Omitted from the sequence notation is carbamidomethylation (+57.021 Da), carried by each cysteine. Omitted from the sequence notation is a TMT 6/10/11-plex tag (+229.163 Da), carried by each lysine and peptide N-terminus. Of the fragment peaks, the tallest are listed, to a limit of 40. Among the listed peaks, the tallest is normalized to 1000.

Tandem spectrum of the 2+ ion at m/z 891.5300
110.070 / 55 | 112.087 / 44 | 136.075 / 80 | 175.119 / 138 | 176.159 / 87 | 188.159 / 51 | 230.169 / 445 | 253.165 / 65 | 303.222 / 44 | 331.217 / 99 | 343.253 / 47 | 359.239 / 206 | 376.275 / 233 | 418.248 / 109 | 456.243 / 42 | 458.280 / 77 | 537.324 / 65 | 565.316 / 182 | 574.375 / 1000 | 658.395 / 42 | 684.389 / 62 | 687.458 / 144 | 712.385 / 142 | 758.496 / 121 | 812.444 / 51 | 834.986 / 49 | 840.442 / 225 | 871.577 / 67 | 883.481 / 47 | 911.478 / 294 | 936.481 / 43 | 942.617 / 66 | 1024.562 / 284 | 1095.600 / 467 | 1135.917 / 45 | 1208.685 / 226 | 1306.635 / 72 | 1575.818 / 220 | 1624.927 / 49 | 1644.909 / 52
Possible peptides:
* TSFFQALAIPTK [very strong]
Formula: C79[13C]8H138N16[15N]2O21
Calculated monoisotopic mass: 1781.0493 Da
Cleavages seen: 10 of 11
From protein: 60S acidic ribosomal protein P0 (NEMVEDRAFT_v1g237425, A7SQ36)
Location: 135-146
Measured neutral mass: 1781.045 Da
Residues whose order the peaks leave open: P10-T11
Fragment matches:
intact tag 230.169
a1 303.222
b1 331.217
y1 376.275
b2 418.248
a3 537.324
b3 565.316
y3 574.375
a4 684.389
y4 687.458
b4 712.385
y5 758.496
a5 812.444
b5 840.442
y6 871.577
a6 883.481
b6 911.478
y7 942.617
b7 1024.562
b8 1095.600
b9 1208.685

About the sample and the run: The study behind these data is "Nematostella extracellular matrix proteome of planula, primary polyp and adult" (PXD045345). The biological source of the sample is Nematostella vectensis. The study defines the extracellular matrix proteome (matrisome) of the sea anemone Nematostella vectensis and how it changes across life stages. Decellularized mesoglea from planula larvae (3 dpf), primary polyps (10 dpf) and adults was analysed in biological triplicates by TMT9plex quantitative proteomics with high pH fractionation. Sample details: material: decellularized mesoglea (extracellular matrix). Cleavage enzyme: trypsin. Instrument for these spectra: Q Exactive.